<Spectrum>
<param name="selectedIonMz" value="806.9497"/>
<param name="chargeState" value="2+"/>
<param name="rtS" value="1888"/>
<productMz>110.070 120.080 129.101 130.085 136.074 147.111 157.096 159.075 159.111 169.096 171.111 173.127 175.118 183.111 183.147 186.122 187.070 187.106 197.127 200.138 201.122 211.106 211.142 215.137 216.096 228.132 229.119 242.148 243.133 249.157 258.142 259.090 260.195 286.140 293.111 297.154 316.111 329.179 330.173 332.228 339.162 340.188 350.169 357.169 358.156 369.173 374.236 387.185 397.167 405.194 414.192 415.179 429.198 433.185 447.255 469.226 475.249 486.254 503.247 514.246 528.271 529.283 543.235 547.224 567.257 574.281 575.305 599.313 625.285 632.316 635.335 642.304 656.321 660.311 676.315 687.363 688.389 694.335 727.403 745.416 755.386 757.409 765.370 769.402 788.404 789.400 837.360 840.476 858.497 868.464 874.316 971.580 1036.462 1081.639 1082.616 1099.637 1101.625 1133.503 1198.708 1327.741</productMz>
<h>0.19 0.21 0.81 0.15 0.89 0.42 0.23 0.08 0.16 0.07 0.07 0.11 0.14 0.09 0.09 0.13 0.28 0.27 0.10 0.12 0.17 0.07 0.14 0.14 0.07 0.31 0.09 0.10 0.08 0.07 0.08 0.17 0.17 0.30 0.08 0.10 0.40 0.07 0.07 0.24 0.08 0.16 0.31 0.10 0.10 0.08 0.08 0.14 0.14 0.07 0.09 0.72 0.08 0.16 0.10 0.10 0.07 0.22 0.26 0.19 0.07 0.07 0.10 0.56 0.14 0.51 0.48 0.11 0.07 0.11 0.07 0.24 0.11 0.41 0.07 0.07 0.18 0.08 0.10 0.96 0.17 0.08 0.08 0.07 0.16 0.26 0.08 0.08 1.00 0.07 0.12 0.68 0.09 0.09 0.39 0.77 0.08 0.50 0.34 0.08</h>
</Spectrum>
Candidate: no peptide assigned

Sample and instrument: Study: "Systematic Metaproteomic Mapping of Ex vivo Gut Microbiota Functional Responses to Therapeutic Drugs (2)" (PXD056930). Sample conditions: organism: human gut metagenome; material: feces (ex vivo cultured gut microbiota). Protease used: trypsin. For these measurements the instrument was Orbitrap Exploris 480 and fragmentation was done by HCD.